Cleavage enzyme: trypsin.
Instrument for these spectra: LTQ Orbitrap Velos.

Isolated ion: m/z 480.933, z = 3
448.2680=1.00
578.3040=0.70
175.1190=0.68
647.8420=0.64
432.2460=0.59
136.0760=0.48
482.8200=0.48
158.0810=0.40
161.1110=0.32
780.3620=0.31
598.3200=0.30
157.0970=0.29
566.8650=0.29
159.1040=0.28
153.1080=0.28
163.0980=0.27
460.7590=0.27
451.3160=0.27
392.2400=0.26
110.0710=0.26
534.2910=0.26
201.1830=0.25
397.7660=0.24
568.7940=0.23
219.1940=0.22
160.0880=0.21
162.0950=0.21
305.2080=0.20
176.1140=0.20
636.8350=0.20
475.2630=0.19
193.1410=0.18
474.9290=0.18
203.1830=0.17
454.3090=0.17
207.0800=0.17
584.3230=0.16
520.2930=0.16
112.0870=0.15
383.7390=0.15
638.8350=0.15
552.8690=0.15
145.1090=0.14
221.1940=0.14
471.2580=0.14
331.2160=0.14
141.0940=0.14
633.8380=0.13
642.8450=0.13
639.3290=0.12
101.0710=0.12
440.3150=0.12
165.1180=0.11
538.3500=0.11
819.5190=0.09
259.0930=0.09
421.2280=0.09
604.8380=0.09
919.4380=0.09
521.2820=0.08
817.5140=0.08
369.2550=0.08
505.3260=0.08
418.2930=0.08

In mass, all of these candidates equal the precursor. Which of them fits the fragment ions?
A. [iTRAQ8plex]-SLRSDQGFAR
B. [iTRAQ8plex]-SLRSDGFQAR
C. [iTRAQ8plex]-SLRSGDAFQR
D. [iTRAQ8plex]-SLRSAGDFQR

Chosen: B ([iTRAQ8plex]-SLRSDGFQAR).

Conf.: 99%
Assigned peaks:
ion	m/z
imm Q	101.0710
imm R-NH3	112.0870
y1	175.1190
b3++	331.2160
b1	392.2400
b5++	432.2460
b6++	460.7590
precursor-H2O+++	474.9290
precursor-H2O+++ isotope	475.2630
b2	505.3260
y4	521.2820
b7++	534.2910
y5	578.3040
b8++	598.3200
b9++	633.8380
y7	780.3620
y8-NH3	919.4380